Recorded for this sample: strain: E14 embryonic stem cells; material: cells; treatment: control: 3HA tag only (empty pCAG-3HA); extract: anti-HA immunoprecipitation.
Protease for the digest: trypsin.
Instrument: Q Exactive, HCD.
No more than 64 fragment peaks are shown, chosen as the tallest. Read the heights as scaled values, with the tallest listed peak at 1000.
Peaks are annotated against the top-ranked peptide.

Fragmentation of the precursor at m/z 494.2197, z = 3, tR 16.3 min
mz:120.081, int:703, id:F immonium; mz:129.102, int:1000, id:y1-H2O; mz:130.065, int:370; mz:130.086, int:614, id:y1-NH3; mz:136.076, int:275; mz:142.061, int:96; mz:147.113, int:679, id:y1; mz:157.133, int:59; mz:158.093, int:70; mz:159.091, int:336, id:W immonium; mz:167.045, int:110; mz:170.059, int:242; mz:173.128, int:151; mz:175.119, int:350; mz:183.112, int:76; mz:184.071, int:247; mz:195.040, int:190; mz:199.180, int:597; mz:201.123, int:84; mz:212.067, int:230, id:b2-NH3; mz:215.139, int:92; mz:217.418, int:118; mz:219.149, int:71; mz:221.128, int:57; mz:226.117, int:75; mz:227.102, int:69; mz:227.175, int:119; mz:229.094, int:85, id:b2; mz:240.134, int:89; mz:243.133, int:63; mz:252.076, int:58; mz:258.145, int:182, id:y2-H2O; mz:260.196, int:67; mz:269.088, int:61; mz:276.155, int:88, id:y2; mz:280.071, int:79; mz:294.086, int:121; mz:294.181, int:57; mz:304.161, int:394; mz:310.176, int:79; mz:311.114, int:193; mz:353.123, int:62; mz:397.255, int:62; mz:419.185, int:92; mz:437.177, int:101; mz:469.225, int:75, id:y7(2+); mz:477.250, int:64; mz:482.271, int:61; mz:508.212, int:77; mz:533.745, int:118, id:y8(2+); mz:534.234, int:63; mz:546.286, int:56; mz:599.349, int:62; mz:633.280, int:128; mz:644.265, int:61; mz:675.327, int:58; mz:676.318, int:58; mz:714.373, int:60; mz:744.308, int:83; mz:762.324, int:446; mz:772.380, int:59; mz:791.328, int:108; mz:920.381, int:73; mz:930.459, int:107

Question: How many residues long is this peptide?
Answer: It has 11 residues.

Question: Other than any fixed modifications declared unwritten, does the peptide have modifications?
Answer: No modifications to list.

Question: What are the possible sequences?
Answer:
- NNWEDRENFEK (secure)

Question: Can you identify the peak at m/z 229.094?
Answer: m/z 229.094, ion b2, the first 2 residues (NN), charge 1+.

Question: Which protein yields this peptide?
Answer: Poly [ADP-ribose] polymerase 2 (Parp2, O88554), residues 166 to 176.